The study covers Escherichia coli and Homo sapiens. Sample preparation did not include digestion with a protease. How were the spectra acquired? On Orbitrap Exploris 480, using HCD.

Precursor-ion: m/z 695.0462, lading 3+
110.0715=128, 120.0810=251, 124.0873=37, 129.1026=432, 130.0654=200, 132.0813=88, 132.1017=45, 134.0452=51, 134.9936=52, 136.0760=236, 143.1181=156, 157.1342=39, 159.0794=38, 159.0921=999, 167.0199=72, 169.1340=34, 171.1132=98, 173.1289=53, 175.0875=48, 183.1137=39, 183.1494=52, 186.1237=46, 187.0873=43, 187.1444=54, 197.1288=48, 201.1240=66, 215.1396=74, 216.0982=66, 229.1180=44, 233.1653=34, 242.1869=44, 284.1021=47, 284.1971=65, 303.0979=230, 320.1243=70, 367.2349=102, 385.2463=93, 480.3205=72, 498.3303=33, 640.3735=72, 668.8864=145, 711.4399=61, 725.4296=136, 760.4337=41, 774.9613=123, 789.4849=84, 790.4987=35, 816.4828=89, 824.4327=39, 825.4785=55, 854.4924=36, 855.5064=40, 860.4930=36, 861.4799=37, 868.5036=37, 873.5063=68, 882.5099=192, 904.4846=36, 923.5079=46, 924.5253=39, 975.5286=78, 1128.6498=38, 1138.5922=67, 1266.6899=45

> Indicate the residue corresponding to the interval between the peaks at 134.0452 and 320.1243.
The step is 186.0791; tryptophan (W) has residue mass 186.0793 and matches it.

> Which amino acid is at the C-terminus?
It is aspartate (D).

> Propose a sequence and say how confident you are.
GILTLKYPIEHGIITNWD, probability 0.99

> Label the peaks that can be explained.
159.0921 [W immonium] | 136.0760 [Y immonium] | 882.5099 [b16 2+] | 143.1181 [a2] | 110.0715 [H immonium] | 774.9613 [b14 2+] | 367.2349 [b4-H2O] | 171.1132 [b2] | 385.2463 [b4] | 816.4828 [b15-H2O 2+] | 789.4849 [b7] | 975.5286 [b17 2+] | 215.1396 [int(LT)] | 480.3205 [b5-H2O] | 320.1243 [y2] | 873.5063 [b16-H2O 2+] | 216.0982 [int(TN)] | 284.1971 [b3] | 825.4785 [b15 2+] | 187.1444 [int(LT-CO)] | 134.0452 [y1] | 197.1288 [int(LT-H2O)] | 242.1869 [int(LK)] | 1128.6498 [b10] | 498.3303 [b5]

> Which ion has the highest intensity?
It is W immonium at m/z 159.0921: the immonium ion of tryptophan.

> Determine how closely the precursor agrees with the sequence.
Theoretical m/z 695.0456; mass error +0.9 ppm.

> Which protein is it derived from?
Actin, alpha skeletal muscle (ACTA1, P68133, Homo sapiens), residues 65 to 82 (other genes whose proteins hold it: 3).